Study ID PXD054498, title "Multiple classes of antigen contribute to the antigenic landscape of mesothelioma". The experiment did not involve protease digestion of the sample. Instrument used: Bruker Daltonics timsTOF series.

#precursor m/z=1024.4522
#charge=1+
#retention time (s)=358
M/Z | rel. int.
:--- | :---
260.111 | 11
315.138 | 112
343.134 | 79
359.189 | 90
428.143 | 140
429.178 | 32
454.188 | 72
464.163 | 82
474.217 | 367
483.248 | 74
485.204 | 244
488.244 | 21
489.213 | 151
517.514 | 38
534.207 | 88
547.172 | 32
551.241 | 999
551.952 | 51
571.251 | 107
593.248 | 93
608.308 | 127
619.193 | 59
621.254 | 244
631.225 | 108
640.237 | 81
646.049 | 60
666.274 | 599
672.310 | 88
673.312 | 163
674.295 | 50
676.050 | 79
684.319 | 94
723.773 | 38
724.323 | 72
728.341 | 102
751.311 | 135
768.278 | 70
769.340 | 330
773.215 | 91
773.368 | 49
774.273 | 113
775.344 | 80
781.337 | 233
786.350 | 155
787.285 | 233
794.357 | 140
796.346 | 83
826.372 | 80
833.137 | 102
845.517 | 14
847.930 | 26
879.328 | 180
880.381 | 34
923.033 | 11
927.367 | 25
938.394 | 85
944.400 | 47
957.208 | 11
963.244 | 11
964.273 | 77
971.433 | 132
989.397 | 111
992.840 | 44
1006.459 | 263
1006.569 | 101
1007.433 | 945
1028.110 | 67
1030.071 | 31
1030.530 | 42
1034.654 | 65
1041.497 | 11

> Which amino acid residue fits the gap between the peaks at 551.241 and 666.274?
Spacing 115.033 -> aspartate (D), residue mass 115.027.

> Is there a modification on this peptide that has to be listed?
No reportable modification.

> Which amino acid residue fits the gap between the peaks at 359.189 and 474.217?
The peaks are 115.028 apart, matching aspartate (D) with residue mass 115.027.

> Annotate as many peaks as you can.
359.189: b3
454.188: y4
474.217: b4
534.207: y5-17
551.241: y5
666.274: y6
672.310: b6
769.340: b7-17
786.350: b7
794.357: y7
1007.433: precursor-17

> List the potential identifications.
ETKDPTNGY
Estimated confidence: 99%

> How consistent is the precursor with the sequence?
The m/z should be 1024.4582 in theory, so the error is -5.8 ppm.

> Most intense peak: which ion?
The ion y5 gives the peak at m/z 551.241; it corresponds to the last 5 residues (PTNGY), charge 1+.

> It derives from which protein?
Kin of IRRE-like protein 2 (KIRREL2, Q6UWL6), residues 595 to 603.